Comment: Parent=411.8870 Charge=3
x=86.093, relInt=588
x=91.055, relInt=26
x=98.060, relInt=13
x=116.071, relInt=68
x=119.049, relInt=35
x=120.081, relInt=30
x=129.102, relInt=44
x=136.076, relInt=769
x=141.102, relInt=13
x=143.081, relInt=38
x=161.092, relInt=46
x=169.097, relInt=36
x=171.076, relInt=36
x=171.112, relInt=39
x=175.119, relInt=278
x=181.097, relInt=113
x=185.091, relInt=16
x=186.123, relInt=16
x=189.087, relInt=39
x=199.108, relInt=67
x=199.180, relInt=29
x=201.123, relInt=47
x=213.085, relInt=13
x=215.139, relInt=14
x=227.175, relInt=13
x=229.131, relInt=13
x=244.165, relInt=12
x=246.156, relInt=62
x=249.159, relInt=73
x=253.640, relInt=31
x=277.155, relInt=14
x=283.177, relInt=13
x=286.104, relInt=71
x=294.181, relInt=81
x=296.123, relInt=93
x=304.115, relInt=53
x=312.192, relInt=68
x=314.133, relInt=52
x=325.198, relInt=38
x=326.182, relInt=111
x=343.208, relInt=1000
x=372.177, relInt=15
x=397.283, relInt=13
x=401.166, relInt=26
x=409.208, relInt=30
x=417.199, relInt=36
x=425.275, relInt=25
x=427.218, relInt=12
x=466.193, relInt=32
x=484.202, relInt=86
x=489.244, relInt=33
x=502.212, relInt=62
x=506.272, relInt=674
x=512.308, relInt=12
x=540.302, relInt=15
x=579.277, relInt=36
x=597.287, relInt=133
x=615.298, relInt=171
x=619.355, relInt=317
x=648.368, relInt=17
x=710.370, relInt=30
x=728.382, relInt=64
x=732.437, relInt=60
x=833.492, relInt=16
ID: STDPTLLYPAR
Certainty: 0.99
Formula: C55H88N14O18; Monoisotopic mass: 1232.6401 Da; Matched intensity: 81%; Bond coverage: 9 of 10; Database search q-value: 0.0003; Protein: Uncharacterized protein (SMACR_01511, A0A8S8ZJU7); Species: Sordaria macrospora; Neutral mass: 1232.639 Da; Order not fixed by the main ion series: S1-T2
Matched peaks: 175.119 (y1); 246.156 (y2); 343.208 (y3); 506.272 (y4); 253.640 (y4²⁺); 619.355 (y5); 732.437 (y6); 833.492 (y7); 189.087 (b2); 304.115 (b3); 401.166 (b4); 502.212 (b5); 615.298 (b6); 728.382 (b7); 229.131 (y2-NH3); 325.198 (y3-H2O); 326.182 (y3-NH3); 489.244 (y4-NH3); 171.076 (b2-H2O); 286.104 (b3-H2O); 484.202 (b5-H2O); 597.287 (b6-H2O); 710.370 (b7-H2O); 161.092 (a2); 141.102 (internal-PA-CO); 169.097 (internal-PA); 171.112 (internal-PT-CO); 181.097 (internal-PT-H2O); 185.091 (internal-DP-CO); 199.108 (internal-PT); 199.180 (internal-LL-CO); 213.085 (internal-DP); 215.139 (internal-TL); 227.175 (internal-LL); 249.159 (internal-LY-CO); 277.155 (internal-LY); 294.181 (internal-PTL-H2O); 296.123 (internal-TDP-H2O); 312.192 (internal-PTL); 314.133 (internal-TDP); 425.275 (internal-PTLL); 427.218 (internal-DPTL); 136.076 (imm. Y)

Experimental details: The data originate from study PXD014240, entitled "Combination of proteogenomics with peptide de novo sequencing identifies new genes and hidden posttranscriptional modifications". Species: Sordaria macrospora. The sample: strain: R19027 (wild type); genotype: wild type; genome: PRJNA391581; material: mycelium; time: 7 days; medium: BMM liquid medium; method: trypsin digestion, pH 8. Digestion of the proteins employed trypsin.